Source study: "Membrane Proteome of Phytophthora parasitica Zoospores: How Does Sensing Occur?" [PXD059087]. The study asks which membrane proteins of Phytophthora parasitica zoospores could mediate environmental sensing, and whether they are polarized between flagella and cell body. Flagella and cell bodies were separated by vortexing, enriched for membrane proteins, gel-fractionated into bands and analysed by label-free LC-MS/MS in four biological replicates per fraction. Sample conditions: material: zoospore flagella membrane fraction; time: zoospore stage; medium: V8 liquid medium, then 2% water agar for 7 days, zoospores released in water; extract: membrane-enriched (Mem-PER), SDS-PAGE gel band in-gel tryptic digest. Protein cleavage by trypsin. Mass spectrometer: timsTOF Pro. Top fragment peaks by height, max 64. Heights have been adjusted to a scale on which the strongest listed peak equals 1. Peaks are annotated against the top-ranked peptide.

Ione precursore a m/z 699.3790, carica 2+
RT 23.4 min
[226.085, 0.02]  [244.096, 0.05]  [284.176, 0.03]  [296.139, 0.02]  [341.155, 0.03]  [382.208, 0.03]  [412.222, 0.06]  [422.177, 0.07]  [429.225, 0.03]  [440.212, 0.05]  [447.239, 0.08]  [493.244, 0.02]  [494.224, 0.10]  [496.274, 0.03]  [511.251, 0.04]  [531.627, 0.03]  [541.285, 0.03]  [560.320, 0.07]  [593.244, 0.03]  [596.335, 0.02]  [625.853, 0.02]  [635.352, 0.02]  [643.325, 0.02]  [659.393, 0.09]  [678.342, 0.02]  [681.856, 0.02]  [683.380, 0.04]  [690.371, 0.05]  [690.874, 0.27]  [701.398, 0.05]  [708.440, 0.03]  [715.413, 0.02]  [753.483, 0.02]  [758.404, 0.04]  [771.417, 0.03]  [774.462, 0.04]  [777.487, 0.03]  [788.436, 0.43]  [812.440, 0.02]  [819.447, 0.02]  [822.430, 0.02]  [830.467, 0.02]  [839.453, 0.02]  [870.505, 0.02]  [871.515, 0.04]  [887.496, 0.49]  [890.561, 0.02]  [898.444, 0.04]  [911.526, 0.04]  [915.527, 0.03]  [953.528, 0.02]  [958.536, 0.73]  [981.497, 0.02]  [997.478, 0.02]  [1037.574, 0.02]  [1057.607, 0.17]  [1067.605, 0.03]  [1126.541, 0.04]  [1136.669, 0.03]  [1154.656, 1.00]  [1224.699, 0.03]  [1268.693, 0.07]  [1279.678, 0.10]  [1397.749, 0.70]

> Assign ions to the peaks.
284.18: y2 +HK
447.24: y3 +Y
560.32: y4 +L
659.39: y5 +V
788.44: y6 +E
887.50: y7 +V
958.54: y8 +A
1057.61: y9 +V
1154.66: y10 +P
1268.69: y11 +N
244.10: b2 +EN
440.21: b4 +PV
511.25: b5 +A
429.23: y3-H2O
771.42: y6-NH3
1136.67: y10-H2O
625.85: y11-H2O++
226.09: b2-H2O
493.24: b5-H2O
494.22: b5-NH3
412.22: a4
690.37: prec-H2O++
690.87: prec-NH3++
1397.75: prec
382.21: int. NPVA
496.27: int. PVAVE

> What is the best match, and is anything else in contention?
ENPVAVEVLYHK
How sure: 99%

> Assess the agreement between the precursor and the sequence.
The computed m/z is 699.3748; the error is therefore +6.0 ppm.

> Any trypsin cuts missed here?
Zero missed sites.